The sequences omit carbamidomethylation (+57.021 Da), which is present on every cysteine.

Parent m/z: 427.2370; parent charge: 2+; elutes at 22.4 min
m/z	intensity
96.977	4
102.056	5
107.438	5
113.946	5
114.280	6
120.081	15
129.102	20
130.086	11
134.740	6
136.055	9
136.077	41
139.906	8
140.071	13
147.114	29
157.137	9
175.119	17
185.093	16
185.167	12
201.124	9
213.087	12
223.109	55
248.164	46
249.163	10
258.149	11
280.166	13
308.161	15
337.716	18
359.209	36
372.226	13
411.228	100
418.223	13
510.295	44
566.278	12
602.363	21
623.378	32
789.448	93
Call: ETLVYTK - 99%
Chemical formula: C39H64N8O13
Theoretical neutral mass: 852.4593 Da
Intensity explained: 43%
Observed mass: 852.459 Da
Order taken from the database: E1-T2
Fragment annotation: 411.228 y3 | 248.164 y2 | 510.295 y4 | 136.077 imm(Y) | 623.378 y5 | 147.114 y1 | 129.102 y1-H2O | 213.087 b2-H2O | 130.086 y1-NH3 | 102.056 a1

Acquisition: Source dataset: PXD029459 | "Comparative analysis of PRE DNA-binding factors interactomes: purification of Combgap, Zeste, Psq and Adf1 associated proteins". This sample is of Drosophila melanogaster origin. The protease here was trypsin. What were the spectra measured on? Orbitrap Fusion Lumos.